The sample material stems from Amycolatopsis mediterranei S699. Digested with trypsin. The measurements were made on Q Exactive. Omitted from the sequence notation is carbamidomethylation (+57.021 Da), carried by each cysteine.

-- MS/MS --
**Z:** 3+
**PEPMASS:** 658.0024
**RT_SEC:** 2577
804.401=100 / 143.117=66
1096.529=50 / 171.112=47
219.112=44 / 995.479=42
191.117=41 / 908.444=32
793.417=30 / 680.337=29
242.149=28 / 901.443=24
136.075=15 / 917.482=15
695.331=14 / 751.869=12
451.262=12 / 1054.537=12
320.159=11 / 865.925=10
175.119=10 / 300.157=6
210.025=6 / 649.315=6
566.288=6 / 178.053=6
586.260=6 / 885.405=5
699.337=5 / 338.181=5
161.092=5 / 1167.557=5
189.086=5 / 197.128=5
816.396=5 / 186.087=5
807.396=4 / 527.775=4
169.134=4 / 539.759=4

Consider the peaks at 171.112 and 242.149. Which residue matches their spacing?
With a residue mass of 71.037, alanine (A) matches the gap of 71.037.

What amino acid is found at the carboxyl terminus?
Arginine, R.

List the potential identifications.
AVAVELGYDHLPGCTITR
Assignment confidence: 0.99

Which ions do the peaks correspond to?
Imm-Y (136.075), a2 (143.117), b2 (171.112), y1 (175.119), b3 (242.149), y9(2+) (527.775), y12(2+) (695.331), y13(2+) (751.869), y7 (804.401), y14-18(2+) (807.396), y14(2+) (816.396), y15(2+) (865.925), y16(2+) (901.443), y8 (917.482), y9 (1054.537)
Another precursor seems to contribute: FATSDLNDLYR [z=2] - b2 (219.112), b3 (320.159), y2 (338.181), y3 (451.262), y4 (566.288), y5 (680.337), y6 (793.417), y7 (908.444), y8 (995.479), y9 (1096.529), y10 (1167.557)